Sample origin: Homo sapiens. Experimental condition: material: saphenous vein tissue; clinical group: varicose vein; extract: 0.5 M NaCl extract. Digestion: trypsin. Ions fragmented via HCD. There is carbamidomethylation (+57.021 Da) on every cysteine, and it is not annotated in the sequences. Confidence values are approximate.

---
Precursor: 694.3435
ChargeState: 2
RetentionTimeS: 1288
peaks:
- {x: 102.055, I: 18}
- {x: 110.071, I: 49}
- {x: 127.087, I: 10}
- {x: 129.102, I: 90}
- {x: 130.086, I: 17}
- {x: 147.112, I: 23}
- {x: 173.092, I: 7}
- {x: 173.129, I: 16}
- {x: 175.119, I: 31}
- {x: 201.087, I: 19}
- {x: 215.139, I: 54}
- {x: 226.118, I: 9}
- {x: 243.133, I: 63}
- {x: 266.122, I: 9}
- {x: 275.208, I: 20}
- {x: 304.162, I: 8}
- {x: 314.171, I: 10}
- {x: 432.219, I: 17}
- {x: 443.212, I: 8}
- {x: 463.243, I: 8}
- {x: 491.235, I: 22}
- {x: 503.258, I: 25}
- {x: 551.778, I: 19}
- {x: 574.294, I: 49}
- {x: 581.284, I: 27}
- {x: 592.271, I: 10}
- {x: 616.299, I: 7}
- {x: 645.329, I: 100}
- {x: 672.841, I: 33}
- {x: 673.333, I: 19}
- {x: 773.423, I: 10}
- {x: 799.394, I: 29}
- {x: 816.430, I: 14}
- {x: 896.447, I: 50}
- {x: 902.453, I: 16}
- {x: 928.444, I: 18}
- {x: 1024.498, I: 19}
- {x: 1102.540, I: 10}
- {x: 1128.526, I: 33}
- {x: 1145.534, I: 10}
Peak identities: 175.119 -> y1+ +R, 304.162 -> y2+ +E, 432.219 -> y3+ +Q, 503.258 -> y4+ +A, 574.294 -> y5+ +A, 645.329 -> y6+ +A, 773.423 -> y7+ +K, 1102.540 -> y10+ +AEE, 551.778 -> y10++, 616.299 -> y11++ +E, 443.212 -> b8++, 129.102 -> a1+, 102.055 -> imm(E)
ID: (carb)-IEAEEKAAAQER
ID confidence: high, 90%
Runners-up: IEAEEK(carb)AAAQER - very low, 10%
The fragments leave the site open.
PTMs: carbamylation on the N-terminus | Elemental formula: C56H94N18O23 | Monoisotopic mass: 1386.6739 Da | Share of listed intensity explained: 39% | Bond coverage: 9 of 11 | Protein match: Caldesmon (CALD1, Q05682) | Protein positions: 295-306 | Organism: Homo sapiens | Order not fixed by the main ion series: A3-E5